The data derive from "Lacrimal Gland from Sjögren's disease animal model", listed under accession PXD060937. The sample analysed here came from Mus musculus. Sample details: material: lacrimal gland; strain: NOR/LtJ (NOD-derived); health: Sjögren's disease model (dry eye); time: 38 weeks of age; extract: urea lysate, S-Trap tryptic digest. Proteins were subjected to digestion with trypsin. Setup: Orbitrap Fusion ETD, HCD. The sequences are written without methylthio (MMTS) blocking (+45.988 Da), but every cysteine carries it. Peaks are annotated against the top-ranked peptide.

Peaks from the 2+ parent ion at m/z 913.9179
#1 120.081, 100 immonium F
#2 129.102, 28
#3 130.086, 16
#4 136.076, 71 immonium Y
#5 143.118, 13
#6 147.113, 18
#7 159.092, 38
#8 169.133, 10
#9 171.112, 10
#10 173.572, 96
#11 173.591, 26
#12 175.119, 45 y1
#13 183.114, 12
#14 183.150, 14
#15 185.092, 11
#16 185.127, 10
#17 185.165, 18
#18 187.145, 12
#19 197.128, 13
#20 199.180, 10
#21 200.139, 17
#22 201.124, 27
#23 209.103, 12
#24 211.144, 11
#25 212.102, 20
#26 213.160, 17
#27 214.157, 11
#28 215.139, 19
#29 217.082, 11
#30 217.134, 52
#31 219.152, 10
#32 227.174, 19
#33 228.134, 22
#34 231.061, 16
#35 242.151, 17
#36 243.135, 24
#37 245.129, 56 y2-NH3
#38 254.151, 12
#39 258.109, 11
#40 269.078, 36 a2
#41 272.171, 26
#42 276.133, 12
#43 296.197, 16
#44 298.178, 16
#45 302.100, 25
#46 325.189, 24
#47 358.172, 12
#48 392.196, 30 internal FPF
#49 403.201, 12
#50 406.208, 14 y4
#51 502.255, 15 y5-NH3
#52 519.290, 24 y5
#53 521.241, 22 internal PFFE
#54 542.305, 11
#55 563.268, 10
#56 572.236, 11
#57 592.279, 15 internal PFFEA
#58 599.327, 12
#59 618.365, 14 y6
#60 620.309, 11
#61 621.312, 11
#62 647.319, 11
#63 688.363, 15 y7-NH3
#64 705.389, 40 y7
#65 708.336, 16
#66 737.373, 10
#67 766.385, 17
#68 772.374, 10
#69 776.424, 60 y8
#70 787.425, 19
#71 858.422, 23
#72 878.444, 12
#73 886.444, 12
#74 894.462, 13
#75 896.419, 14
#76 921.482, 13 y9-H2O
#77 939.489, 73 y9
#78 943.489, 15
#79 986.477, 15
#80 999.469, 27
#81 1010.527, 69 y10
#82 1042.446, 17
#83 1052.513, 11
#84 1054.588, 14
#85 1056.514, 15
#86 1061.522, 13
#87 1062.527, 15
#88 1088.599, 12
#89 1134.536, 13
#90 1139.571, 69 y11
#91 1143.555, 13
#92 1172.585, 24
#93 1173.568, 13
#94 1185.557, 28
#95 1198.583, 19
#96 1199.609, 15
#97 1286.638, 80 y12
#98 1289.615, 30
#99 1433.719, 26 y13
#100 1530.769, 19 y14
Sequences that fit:
* CFPFFEAYASVLSGSR [99%]
Mods: only the fixed ones
Formula: C84H119N19O23S2
Intensity explained: 40%
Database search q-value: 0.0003
Protein: ABPBG7 (Scgb2b7, D3YYY1)
Residues: 24-39
Organism: Mus musculus
Order taken from the database: C1-F2, S13-S15